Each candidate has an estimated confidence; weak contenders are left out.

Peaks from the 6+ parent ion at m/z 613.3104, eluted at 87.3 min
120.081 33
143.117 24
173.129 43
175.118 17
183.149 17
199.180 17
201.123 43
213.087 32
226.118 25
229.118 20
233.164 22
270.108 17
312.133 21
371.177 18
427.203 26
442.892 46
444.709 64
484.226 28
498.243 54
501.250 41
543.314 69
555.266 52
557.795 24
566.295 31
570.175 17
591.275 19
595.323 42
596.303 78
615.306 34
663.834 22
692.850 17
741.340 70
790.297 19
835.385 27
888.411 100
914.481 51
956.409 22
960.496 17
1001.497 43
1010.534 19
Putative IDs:
1) VTVEHPDKLEEKFPQVAATGDGPDIIFWAH[Carbamidomethyl]DR 20%
2) VTVEHPDKLEEKFPQVAATGDGPDIIFWAHD[Carbamidomethyl]R 20%
The fragments leave the site open.
What each peak is (first sequence): immonium F at 120.081 | a2 at 173.129 | y1 at 175.118 | b2 at 201.123 | internal-PD at 213.087 | internal-PQ at 226.118 | internal-VE at 229.118 | internal-DGP at 270.108 | y5^2 at 371.177 | y10^3 at 442.892 | y6^2 at 444.709 | y3 at 484.226 | y7^2 at 501.250 | y4 at 555.266 | y8^2 at 557.795 | b5 at 566.295 | y9^2 at 615.306 | y10^2 at 663.834 | y5 at 741.340 | y6 at 888.411 | y7 at 1001.497

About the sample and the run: Origin (species): Homo sapiens. Recorded for this sample: material: recombinant DNMT3A1 (1-427) in complex with H3Kc36me2 nucleosomes; treatment: EDC/sulfo-NHS cross-linking; extract: gel bands above DNMT3A1 1-427, tryptic digest. Proteins were digested with trypsin. Spectra from Orbitrap Fusion Lumos.